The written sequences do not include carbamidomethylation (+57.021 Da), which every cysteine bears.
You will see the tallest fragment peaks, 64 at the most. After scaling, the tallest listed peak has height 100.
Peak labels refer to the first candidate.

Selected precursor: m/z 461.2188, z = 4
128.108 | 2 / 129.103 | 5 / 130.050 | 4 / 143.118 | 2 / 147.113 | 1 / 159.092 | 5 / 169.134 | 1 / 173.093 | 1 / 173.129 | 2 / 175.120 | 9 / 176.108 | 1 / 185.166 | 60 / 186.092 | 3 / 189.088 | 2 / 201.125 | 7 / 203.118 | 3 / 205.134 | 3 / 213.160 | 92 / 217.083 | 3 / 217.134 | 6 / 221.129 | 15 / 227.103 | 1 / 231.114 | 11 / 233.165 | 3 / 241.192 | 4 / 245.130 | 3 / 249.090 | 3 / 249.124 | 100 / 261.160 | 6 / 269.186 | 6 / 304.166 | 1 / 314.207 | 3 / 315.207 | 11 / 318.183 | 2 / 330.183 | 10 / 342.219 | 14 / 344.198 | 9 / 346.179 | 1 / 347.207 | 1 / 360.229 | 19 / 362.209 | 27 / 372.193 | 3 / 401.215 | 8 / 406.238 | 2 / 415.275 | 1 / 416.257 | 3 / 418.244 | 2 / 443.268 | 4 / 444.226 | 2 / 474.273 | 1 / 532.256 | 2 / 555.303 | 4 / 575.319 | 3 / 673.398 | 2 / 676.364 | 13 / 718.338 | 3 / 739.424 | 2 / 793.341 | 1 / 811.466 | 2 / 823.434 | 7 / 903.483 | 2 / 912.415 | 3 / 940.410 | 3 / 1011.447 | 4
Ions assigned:
- 175.120: y(1)
- 401.215: y(3)
- 159.092: imm. W
- 1011.447: b(9)
- 718.338: y(5)
- 912.415: a(8)
- 940.410: b(8)
- 532.256: y(4)
- 304.166: y(2)
First choice: FADQHGFHALWMPER (probable)
Elemental formula: C85H116N24O21S
Monoisotopic mass: 1840.8468 Da
Precursor error: -0.4 ppm
Bond coverage: 7 of 14
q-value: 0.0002
From protein: Linear gramicidin synthase subunit B (lgrB1, A0ABY3YSQ8)
Residues: 613-627
Organism: Streptomyces rimosus
Measured neutral mass: 1840.846 Da

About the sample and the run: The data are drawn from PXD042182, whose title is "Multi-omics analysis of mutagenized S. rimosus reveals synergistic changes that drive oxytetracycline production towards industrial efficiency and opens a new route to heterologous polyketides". Species sampled: Streptomyces rimosus subsp. rimosus. Recorded for this sample: material: cells. Digested with trypsin. Instrument of acquisition: Q Exactive HF. Multiply charged fragments may be listed at their singly charged m/z, since the data were charge-deconvoluted.